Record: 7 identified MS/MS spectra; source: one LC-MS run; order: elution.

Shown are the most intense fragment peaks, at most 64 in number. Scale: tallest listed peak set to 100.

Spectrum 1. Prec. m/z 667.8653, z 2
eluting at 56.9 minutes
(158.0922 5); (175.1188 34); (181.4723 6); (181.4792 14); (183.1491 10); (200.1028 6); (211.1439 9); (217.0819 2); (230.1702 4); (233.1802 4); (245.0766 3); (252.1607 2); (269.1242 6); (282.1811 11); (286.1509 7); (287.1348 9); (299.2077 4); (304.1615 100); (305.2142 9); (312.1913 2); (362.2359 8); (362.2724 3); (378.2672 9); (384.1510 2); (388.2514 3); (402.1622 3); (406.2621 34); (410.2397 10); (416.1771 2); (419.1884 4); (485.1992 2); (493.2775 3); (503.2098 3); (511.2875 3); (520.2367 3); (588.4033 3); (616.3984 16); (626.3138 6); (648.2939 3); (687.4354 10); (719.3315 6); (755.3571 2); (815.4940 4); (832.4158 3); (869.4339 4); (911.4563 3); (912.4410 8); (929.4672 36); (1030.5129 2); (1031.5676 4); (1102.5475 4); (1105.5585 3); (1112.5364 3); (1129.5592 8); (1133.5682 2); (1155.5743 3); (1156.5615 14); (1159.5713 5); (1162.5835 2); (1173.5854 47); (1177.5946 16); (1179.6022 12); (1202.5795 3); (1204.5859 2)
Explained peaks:
mz,ion
158.0922,y1-NH3+
175.1188,y1+
183.1491,internal PL-CO
200.1028,internal AQ
211.1439,internal PL
217.0819,internal TD
245.0766,internal DE
282.1811,internal PLA
286.1509,y2-H2O+
287.1348,y2-NH3+
304.1615,y2+
305.2142,tag ion
378.2672,a1+
402.1622,y3-NH3+
406.2621,b1+
410.2397,internal PLAQ
416.1771,internal AQTD
419.1884,y3+
503.2098,y4-NH3+
511.2875,internal PLAQT
520.2367,y4+
588.4033,a3+
616.3984,b3+
626.3138,internal PLAQTD
648.2939,y5+
687.4354,b4+
719.3315,y6+
815.4940,b5+
832.4158,y7+
911.4563,y8-H2O+
912.4410,y8-NH3+
929.4672,y8+
1031.5676,b7+
Proposed sequence: [TMTpro]-TPLAQTDER (confidence 0.99)
Modified residues: a TMTpro tag on the N-terminus; Chemical formula: C50[13C]7H96N14[15N]2O20; Precursor mass error: -0.1 ppm; Share of listed intensity explained: 66%; Cleavages seen: 8 of 8; Measured neutral mass: 1333.716 Da; Order not fixed by the main ion series: none

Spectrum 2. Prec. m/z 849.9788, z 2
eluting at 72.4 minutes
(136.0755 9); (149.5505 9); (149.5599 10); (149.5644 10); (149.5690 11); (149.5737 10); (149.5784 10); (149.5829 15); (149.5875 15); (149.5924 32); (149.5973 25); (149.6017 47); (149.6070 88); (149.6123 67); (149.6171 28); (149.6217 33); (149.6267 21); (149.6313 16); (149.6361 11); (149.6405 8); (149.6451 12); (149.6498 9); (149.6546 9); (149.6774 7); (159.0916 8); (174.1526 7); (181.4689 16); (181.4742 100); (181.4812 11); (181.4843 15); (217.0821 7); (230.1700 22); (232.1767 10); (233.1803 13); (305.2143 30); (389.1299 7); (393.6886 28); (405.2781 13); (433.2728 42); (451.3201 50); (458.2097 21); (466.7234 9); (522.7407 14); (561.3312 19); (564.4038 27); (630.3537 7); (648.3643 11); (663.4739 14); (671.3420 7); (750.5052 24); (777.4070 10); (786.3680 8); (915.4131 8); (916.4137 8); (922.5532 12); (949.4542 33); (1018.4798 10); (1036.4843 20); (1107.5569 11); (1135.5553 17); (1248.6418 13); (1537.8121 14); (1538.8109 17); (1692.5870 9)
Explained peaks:
mz,ion
305.2143,tag ion
389.1299,internal SEGD
405.2781,a1+
433.2728,b1+
451.3201,y1+
561.3312,b2+
564.4038,y2+
630.3537,b3-H2O+
648.3643,b3+
663.4739,y3+
750.5052,y4+
777.4070,b4+
922.5532,y6+
949.4542,b6+
1018.4798,b7-H2O+
1036.4843,b7+
1107.5569,a8+
1135.5553,b8+
1248.6418,b9+
Proposed sequence: [TMTpro]-QQSEGDSVIK[TMTpro] (confidence 0.99)
Modified residues: a TMTpro tag on the N-terminus and a TMTpro tag on K10; Chemical formula: C60[13C]14H125N15[15N]4O25; Precursor mass error: -0.9 ppm; Share of listed intensity explained: 30%; Cleavages seen: 8 of 9; Measured neutral mass: 1697.943 Da; Order not fixed by the main ion series: G5-D6

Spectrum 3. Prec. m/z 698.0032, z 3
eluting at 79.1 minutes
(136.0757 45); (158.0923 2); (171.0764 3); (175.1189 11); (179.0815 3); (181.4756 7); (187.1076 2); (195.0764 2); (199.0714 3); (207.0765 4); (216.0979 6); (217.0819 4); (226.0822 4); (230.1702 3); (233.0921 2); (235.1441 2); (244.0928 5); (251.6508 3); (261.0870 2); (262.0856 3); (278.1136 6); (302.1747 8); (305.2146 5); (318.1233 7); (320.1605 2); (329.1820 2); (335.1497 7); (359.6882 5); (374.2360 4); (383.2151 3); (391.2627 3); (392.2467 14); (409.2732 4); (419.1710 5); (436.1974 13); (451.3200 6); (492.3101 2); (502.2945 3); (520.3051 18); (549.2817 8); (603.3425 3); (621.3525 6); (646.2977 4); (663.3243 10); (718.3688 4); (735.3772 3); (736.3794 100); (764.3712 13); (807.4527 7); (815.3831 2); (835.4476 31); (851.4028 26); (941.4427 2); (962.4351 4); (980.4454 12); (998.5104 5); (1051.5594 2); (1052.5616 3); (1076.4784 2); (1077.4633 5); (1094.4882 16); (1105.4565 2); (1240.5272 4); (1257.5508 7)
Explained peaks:
mz,ion
136.0757,Imm-Y
158.0923,y1-NH3+
175.1189,y1+
199.0714,internal TD-H2O
216.0979,internal TN
217.0819,internal TD
226.0822,internal NE-H2O
244.0928,internal NE
262.0856,internal TC[Carbamidomethyl]
278.1136,internal YN
305.2146,tag ion
318.1233,y2-NH3+
329.1820,internal TNL
335.1497,y2+
392.2467,b1+
419.1710,y3-NH3+
436.1974,y3+
492.3101,a2+
502.2945,b2-H2O+
520.3051,b2+
549.2817,y4+
603.3425,b3-H2O+
621.3525,b3+
646.2977,y5-NH3+
663.3243,y5+
718.3688,b4-H2O+
736.3794,b4+
764.3712,y6+
807.4527,a5+
835.4476,b5+
851.4028,y7+
962.4351,y8-H2O+
980.4454,y8+
998.5104,b6+
1076.4784,y9-H2O+
1077.4633,y9-NH3+
1094.4882,y9+
1240.5272,y10-NH3+
1257.5508,y10+
Proposed sequence: [TMTpro]-SQTDVYNESTNLTC[Carbamidomethyl]R (confidence 0.99)
Modified residues: a TMTpro tag on the N-terminus and carbamidomethylation on C14; Chemical formula: C79[13C]7H139N23[15N]2O33S; Precursor mass error: +0.7 ppm; Share of listed intensity explained: 84%; Cleavages seen: 14 of 14; Measured neutral mass: 2090.988 Da; Order not fixed by the main ion series: none

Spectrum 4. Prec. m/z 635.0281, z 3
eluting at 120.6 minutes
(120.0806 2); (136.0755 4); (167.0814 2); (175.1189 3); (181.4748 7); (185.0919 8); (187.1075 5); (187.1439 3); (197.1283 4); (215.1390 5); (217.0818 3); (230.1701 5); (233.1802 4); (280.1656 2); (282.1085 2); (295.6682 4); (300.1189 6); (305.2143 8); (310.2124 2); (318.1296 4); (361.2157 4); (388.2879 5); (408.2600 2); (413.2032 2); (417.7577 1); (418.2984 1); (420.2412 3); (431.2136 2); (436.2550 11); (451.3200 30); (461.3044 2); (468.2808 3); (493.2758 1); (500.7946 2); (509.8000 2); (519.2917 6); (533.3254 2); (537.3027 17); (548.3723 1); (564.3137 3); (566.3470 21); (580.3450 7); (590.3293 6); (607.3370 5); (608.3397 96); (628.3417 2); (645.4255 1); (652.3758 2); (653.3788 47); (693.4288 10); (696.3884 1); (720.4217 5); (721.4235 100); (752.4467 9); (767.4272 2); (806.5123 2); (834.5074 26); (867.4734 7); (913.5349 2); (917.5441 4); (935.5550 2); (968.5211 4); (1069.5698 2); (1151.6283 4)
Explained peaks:
mz,ion
187.1075,internal VS
187.1439,internal LT-CO
197.1283,internal LT-H2O
215.1390,internal LT
217.0818,internal TD
300.1189,internal TTD-H2O
305.2143,tag ion
318.1296,internal TTD
408.2600,a1+
431.2136,internal LTTD
436.2550,b1+
451.3200,y1+
519.2917,b2-H2O+
537.3027,b2+
566.3470,y2+
580.3450,a3+
590.3293,b3-H2O+
608.3397,b3+
653.3788,y3+
693.4288,a4+
721.4235,b4+
752.4467,y4+
806.5123,a5+
834.5074,b5+
867.4734,y5+
917.5441,b6-H2O+
935.5550,b6+
968.5211,y6+
1069.5698,y7+
1151.6283,b8+
Proposed sequence: [TMTpro]-MTAILTTDVSDK[TMTpro] (confidence 0.99)
Modified residues: a TMTpro tag on the N-terminus and a TMTpro tag on K12; Chemical formula: C70[13C]14H145N15[15N]4O27S; Precursor mass error: -0.2 ppm; Share of listed intensity explained: 82%; Cleavages seen: 11 of 11; Measured neutral mass: 1902.062 Da; Order not fixed by the main ion series: none

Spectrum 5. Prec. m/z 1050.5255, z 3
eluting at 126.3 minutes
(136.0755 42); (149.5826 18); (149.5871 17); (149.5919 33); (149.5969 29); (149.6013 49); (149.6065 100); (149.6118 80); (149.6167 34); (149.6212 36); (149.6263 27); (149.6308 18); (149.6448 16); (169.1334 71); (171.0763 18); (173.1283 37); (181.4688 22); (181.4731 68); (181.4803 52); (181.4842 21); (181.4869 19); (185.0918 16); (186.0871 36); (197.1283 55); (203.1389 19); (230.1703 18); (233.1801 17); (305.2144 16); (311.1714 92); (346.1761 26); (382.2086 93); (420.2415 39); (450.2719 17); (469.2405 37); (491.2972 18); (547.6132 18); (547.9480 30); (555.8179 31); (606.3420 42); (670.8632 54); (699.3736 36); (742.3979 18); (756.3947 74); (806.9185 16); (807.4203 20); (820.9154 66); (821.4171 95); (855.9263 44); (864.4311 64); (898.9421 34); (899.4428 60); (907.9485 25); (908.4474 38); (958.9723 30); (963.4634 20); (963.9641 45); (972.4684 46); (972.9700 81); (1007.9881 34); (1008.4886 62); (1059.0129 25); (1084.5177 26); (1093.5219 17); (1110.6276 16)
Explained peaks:
mz,ion
136.0755,Imm-Y
203.1389,y2+
305.2144,tag ion
311.1714,internal PVN
382.2086,internal PVNA
420.2415,b1+
491.2972,b3++
555.8179,b4++
606.3420,b5++
670.8632,b6++
699.3736,b7++
756.3947,b8++
820.9154,b9++
821.4171,b9++ iso1
855.9263,b10-NH3++
864.4311,b10++
898.9421,b11-H2O++
899.4428,b11-NH3++
907.9485,b11++
908.4474,b11++ iso1
963.4634,b12-H2O++
963.9641,b12-NH3++
972.4684,b12++
972.9700,b12++ iso1
1007.9881,b13++
1008.4886,b13++ iso1
1093.5219,b15-NH3++
1110.6276,b4+
Proposed sequence: [TMTpro]-DK[TMTpro]EETEGNESSEATSPVNAIYSLA (confidence 0.99)
Modified residues: a TMTpro tag on the N-terminus and a TMTpro tag on K2; Chemical formula: C121[13C]14H215N29[15N]4O52; Precursor mass error: +0.1 ppm; Share of listed intensity explained: 53%; Cleavages seen: 13 of 23; Measured neutral mass: 3148.555 Da; Order not fixed by the main ion series: K2-E3, T14-S22, L23-A24

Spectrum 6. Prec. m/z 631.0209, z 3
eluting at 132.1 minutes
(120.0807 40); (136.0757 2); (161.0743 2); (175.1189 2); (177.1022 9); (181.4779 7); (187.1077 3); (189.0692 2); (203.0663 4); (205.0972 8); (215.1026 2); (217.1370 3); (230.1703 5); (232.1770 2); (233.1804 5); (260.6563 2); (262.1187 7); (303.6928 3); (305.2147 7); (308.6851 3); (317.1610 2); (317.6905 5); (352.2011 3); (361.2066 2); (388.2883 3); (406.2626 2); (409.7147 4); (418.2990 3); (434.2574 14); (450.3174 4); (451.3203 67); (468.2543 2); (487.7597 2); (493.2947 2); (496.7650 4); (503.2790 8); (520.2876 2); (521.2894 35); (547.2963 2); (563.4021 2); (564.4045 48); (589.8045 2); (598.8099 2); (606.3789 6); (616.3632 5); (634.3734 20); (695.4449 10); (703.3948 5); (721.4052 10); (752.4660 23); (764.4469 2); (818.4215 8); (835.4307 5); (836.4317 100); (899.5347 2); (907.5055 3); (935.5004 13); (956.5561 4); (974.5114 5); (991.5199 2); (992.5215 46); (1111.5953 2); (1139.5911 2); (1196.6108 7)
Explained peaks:
mz,ion
120.0807,Imm-F
161.0743,internal GM-CO
177.1022,internal GF-CO
187.1077,internal DV-CO
189.0692,internal GM
203.0663,internal SD
205.0972,internal GF
215.1026,internal DV
262.1187,internal GFG
305.2147,tag ion
406.2626,a1+
434.2574,b1+
451.3203,y1+
493.2947,a2+
503.2790,b2-H2O+
521.2894,b2+
564.4045,y2+
606.3789,a3+
616.3632,b3-H2O+
634.3734,b3+
695.4449,y3+
703.3948,b4-H2O+
721.4052,b4+
752.4660,y4+
818.4215,b5-H2O+
836.4317,b5+
899.5347,y5+
907.5055,a6+
935.5004,b6+
956.5561,y6+
974.5114,b7-H2O+
992.5215,b7+
1111.5953,a8+
1139.5911,b8+
1196.6108,b9+
Proposed sequence: [TMTpro]-ESISDVGFGMLK[TMTpro] (confidence 0.99)
Modified residues: a TMTpro tag on the N-terminus and a TMTpro tag on K12; Chemical formula: C72[13C]14H141N15[15N]4O25S; Precursor mass error: -0.5 ppm; Share of listed intensity explained: 86%; Cleavages seen: 11 of 11; Measured neutral mass: 1890.041 Da; Order not fixed by the main ion series: none

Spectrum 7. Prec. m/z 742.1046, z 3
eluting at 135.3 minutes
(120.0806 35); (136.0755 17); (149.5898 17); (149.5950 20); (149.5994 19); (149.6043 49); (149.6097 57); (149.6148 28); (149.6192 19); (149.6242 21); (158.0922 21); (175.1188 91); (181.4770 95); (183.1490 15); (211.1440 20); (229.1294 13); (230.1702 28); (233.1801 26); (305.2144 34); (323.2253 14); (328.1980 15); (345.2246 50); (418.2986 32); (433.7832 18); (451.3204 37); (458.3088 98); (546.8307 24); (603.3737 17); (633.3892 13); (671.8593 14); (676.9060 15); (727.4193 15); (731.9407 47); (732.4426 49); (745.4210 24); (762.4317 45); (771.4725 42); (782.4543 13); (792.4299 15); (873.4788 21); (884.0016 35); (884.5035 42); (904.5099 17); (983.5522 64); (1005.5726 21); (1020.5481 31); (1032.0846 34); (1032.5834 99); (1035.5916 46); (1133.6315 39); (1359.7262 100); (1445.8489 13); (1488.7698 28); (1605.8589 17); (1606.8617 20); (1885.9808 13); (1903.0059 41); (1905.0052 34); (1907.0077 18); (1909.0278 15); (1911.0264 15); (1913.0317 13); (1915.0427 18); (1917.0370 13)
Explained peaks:
mz,ion
158.0922,y1-NH3+
175.1188,y1+
229.1294,y2-NH3+
305.2144,tag ion
328.1980,y3-NH3+
345.2246,y3+
418.2986,b1+
458.3088,y4+
633.3892,b4+
727.4193,b11++
731.9407,y13++
732.4426,y13++ iso1
762.4317,b5+
771.4725,y7+
884.0016,b14++
884.5035,b14++ iso1
983.5522,y9+
1445.8489,y13-NH3+
Proposed sequence: [TMTpro]-LTGGEPLIRPDVVDIVAR (confidence 0.90)
Modified residues: a TMTpro tag on the N-terminus; Chemical formula: C93[13C]7H171N25[15N]2O29; Precursor mass error: +0.4 ppm; Share of listed intensity explained: 35%; Cleavages seen: 8 of 17; Measured neutral mass: 2223.292 Da; Order not fixed by the main ion series: T2-G4, P6-R9, P10-D11, V12-D14, V16-A17
Further peaks fit a co-eluting peptide: [TMTpro]-K[TMTpro]EPELFQTVAEGLR [z=3] - y7+ 745.4210, y8+ 873.4788, y9+ 1020.5481, y10+ 1133.6315, y12+ 1359.7262, y13+ 1488.7698

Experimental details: The study's record names Homo sapiens and Mus musculus. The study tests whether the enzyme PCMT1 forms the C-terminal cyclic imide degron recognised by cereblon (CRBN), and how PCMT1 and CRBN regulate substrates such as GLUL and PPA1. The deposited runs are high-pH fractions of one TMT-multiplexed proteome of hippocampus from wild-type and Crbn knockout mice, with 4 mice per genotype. The sample was digested using trypsin. Fragmentation was carried out by HCD, with Orbitrap Eclipse as the instrument.